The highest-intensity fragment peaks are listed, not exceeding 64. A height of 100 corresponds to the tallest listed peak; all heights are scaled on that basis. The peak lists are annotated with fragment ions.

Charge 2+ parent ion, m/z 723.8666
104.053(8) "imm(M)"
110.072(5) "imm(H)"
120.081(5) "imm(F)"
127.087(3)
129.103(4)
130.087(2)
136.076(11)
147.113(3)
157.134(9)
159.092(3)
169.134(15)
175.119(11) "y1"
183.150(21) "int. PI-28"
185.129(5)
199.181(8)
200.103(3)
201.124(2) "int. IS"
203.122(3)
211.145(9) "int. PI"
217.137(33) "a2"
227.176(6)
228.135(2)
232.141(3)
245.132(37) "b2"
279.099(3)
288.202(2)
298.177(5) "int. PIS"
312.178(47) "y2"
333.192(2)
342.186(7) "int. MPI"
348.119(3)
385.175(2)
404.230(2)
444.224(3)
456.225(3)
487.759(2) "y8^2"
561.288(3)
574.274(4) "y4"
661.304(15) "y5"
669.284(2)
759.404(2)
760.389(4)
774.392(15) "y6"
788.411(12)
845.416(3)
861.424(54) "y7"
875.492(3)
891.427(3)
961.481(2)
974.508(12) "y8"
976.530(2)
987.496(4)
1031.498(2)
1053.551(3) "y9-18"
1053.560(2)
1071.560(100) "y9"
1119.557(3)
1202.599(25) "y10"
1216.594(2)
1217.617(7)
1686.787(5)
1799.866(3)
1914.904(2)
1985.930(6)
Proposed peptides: {"LMMPISLSFDHR": "99%"}
Modifications: none
Monoisotopic mass: 1445.7159 Da
Error: +1.9 ppm
Explained intensity: 71%
Cleavages seen: 9 of 11
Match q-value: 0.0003
Precursor neutral mass: 1445.719 Da

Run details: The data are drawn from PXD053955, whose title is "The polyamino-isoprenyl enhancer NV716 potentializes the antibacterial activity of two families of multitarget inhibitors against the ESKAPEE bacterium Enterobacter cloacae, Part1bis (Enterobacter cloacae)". Species: Enterobacter cloacae. Recorded for this sample: strain: ATCC 23355; material: cell lysate; extract: streptavidin enrichment of click-labelled proteins. The enzyme used for digestion was trypsin. The peptides were measured on Q Exactive Plus. Where isotope peaks gave a fragment's charge, it was converted to its singly charged m/z.